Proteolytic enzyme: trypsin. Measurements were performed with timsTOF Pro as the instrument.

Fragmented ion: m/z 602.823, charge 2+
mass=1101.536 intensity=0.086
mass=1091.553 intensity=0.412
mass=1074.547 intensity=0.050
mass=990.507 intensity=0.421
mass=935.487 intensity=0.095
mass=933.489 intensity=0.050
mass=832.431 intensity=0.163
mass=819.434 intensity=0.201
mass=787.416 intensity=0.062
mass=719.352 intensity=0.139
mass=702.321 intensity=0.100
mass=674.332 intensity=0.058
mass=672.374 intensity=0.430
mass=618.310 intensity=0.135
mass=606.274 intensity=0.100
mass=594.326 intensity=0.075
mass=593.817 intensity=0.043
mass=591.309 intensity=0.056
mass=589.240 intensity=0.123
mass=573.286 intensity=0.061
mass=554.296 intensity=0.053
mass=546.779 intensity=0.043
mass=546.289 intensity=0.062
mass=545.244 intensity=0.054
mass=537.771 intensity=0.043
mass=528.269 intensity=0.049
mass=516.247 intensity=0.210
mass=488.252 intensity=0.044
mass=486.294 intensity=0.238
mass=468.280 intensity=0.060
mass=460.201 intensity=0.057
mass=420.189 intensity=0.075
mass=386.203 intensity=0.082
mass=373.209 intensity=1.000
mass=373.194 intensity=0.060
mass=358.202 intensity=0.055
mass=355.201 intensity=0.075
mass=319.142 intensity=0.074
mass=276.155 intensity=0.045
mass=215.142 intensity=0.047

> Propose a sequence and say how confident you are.
LTGNFWLPEK 99%

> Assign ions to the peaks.
276.155: y2 | 373.209: y3 | 486.294: y4 | 672.374: y5 | 819.434: y6 | 933.489: y7 | 990.507: y8 | 1091.553: y9 | 546.289: y9++ | 215.142: b2 | 386.203: b4 | 719.352: b6 | 832.431: b7 | 355.201: y3-H2O | 468.280: y4-H2O | 537.771: y9-NH3++ | 516.247: b5-NH3 | 702.321: b6-NH3 | 593.817: prec-H2O++ | 319.142: internal GNF | 420.189: internal TGNF

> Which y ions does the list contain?
y2, y3, y4, y5, y6, y7, y8 and y9.

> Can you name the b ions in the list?
b2, b4, b6 and b7.

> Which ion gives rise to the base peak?
The ion at m/z 373.209 is y3, corresponding to the last 3 residues (PEK), charge 1+.

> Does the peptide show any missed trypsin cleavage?
Zero missed sites.